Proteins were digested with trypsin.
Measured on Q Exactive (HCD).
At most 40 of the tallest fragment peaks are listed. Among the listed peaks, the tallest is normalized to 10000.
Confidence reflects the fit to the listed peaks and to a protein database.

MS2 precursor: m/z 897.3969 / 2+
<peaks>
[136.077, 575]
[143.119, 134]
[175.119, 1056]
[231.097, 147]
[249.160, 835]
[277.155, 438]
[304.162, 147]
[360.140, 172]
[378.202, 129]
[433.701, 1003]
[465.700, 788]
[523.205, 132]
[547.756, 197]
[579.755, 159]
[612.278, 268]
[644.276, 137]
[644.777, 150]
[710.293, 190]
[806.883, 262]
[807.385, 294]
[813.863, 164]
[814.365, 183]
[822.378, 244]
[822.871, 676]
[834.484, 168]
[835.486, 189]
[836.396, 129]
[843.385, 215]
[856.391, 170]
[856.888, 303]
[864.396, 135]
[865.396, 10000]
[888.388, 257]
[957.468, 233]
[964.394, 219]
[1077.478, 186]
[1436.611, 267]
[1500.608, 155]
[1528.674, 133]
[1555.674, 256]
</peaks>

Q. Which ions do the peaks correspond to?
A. 175.12 y1, 304.16 y2, 465.70 y6^2, 579.76 y8^2, 644.28 y9^2, 277.16 b2, 378.20 b3, 864.40 b7, 710.29 y5-64, 433.70 y6-64^2, 547.76 y8-64^2, 612.28 y9-64^2, 1500.61 y11-17, 1555.67 b12-64, 249.16 a2, 865.40 p-64^2, 888.39 p-18^2, 360.14 int(TEE), 523.21 int(YTEE), 136.08 imm(Y), 644.78 y9^2 13C

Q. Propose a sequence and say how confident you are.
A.
1) IYTEEIDRYC(+57.02)M(+15.99)ER (0.99)

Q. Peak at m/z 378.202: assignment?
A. The ion at m/z 378.202 is b3, corresponding to the first 3 residues (IYT), charge 1+.

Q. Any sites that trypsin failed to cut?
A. After R8; 1 in total.

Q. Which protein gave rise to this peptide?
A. Phosphoribosylamine--glycine ligase (purD, A3DEU8, Acetivibrio thermocellus), residues 236 to 248.